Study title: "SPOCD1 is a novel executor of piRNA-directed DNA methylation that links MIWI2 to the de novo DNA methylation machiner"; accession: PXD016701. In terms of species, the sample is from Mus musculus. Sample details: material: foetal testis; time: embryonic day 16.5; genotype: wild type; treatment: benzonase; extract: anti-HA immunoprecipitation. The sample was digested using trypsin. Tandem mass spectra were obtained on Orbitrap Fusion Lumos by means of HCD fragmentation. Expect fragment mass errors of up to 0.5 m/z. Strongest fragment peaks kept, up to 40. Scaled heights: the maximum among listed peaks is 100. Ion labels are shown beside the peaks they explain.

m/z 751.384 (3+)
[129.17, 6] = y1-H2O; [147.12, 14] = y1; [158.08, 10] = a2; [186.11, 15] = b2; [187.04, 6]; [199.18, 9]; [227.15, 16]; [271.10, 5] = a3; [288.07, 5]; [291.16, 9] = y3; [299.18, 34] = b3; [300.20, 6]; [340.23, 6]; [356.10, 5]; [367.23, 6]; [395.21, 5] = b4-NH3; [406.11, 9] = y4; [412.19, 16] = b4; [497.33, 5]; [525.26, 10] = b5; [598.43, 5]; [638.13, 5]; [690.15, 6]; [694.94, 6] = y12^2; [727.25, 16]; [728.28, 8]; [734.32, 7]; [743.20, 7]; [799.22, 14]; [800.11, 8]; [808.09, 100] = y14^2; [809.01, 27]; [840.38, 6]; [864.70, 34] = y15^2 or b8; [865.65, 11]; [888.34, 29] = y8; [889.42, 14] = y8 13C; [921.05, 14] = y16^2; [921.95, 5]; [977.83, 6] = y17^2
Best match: NALLLLPEEQQDPKQEN(deam)GSK 95%
PTMs: deamidation on N17
Molecular formula: C96H158N26O36
Explained intensity: 64%
Bonds covered: 10 of 19
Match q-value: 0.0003
Protein: CCR4-NOT transcription complex subunit 10 (Cnot10, Q8BH15)
Organism: Mus musculus
Neutral mass: 2251.130 Da